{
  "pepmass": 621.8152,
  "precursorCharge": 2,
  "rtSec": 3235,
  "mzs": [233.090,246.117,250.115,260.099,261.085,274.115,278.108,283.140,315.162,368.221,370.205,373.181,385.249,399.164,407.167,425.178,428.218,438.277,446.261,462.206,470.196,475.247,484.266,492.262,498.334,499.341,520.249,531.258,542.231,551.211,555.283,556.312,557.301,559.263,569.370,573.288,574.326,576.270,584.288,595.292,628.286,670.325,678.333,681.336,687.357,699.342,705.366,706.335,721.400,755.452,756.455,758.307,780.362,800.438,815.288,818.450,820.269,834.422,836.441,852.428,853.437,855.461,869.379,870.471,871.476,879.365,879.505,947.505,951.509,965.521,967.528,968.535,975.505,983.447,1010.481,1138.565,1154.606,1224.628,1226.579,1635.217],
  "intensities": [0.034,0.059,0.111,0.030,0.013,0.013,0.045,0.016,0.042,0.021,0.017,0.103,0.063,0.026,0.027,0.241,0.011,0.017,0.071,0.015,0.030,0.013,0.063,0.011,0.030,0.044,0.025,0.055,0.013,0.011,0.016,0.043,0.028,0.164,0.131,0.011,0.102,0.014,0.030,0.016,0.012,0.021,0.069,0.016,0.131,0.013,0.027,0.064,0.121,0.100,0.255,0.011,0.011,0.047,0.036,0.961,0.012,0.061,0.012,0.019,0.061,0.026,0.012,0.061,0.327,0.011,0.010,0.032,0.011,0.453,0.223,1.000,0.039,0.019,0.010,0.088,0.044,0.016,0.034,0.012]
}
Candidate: NYFPFQWKL, probability 0.99
Elemental formula: C64H83N13O13; Calculated monoisotopic mass: 1241.6233 Da; Intensity explained: 43%; Protein: Heparan-alpha-glucosaminide N-acetyltransferase (HGSNAT, Q68CP4); Taxon: Homo sapiens; Stretches of unproven order: N1-Y2, K8-L9
Marked peaks: a2 250.115, b2-H2O 260.099, b2-NH3 261.085, b2 278.108, int. PFQ 373.181, b3-H2O 407.167, b3 425.178, y3 446.261, int. FQW 462.206, int. FPFQ 520.249, y4-H2O 556.312, y4-NH3 557.301, int. PFQW 559.263, y4 574.326, int. PFQWK 687.357, y5 721.400, y6 818.450, y7 965.521, b7 983.447
Probable second peptide in the scan: SWPDWALPRL (2+, m/z 620.82): b2 274.115, y3 385.249, y4 498.334, y5 569.370, y6 755.452, y7 870.471, y8 967.528

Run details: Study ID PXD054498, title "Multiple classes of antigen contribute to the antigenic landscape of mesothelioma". Species sampled: Homo sapiens. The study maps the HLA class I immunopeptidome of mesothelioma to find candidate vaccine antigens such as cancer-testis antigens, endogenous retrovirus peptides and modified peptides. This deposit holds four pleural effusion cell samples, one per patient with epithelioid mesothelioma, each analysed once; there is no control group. Experimental condition: material: pleural effusion cells; clinical group: epithelioid malignant pleural mesothelioma; extract: HLA class I peptides (W6/32 immunoprecipitation). The peptides were analyzed without enzymatic digestion. MS used: Bruker Daltonics timsTOF series.